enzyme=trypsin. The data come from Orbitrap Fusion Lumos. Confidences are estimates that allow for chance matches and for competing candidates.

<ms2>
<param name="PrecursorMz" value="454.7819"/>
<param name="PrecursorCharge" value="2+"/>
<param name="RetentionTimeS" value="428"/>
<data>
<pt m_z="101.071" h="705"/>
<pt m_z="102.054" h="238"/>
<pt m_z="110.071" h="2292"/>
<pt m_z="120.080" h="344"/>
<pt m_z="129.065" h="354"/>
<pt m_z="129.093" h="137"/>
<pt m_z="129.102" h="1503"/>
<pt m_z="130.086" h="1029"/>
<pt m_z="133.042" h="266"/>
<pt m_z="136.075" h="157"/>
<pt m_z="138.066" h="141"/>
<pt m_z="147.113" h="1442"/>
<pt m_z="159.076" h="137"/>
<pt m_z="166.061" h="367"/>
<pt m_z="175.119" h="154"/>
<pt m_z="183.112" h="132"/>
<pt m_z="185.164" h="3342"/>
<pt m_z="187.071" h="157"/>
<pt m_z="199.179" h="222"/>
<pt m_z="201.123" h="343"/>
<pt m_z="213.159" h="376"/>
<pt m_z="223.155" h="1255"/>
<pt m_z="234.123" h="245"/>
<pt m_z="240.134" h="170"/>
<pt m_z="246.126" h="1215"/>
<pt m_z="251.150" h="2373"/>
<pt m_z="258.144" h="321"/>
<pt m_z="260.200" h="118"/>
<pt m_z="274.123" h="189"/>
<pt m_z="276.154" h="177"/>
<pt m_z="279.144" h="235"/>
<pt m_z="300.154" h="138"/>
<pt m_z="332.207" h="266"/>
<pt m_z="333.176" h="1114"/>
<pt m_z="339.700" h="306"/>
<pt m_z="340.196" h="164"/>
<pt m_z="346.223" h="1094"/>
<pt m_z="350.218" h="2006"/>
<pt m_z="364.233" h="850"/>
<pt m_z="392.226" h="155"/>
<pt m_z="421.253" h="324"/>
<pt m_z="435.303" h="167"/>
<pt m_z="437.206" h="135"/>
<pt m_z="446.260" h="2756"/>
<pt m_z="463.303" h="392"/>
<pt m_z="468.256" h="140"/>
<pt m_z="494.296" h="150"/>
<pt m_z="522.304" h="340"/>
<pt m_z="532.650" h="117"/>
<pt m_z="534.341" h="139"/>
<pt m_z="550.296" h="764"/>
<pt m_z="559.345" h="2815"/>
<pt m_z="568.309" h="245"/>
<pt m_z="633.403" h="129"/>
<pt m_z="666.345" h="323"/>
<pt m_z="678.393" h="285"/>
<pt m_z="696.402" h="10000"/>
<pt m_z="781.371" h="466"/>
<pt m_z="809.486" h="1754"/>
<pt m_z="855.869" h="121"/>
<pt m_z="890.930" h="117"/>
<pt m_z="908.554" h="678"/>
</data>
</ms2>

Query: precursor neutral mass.
907.549 Da, from (m/z − 1.00728) × 2.

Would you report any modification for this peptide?
No, none.

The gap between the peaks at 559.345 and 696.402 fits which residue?
The observed gap, 137.057, agrees with the residue mass of histidine (H), 137.059.

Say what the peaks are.
102.05 [imm. E] | 110.07 [imm. H] | 129.10 [y1-H2O+] | 130.09 [y1-NH3+] | 147.11 [y1+] | 159.08 [internal-GE-CO] | 185.16 [a2+] | 187.07 [internal-GE] | 213.16 [b2+] | 223.16 [internal-IH-CO] | 251.15 [internal-IH] | 258.14 [y2-H2O+] | 276.15 [y2+] | 300.15 [internal-LGE] | 332.21 [b3-H2O+] | 333.18 [y3+] | 339.70 [y6-H2O++] | 350.22 [b3+] | 364.23 [internal-IHL] | 421.25 [internal-HLLG] | 446.26 [y4+] | 463.30 [b4+] | 559.35 [y5+] | 633.40 [b6+] | 678.39 [y6-H2O+] | 696.40 [y6+] | 809.49 [y7+] | 908.55 [precursor+]

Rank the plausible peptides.
- VIHLLGEK (very strong)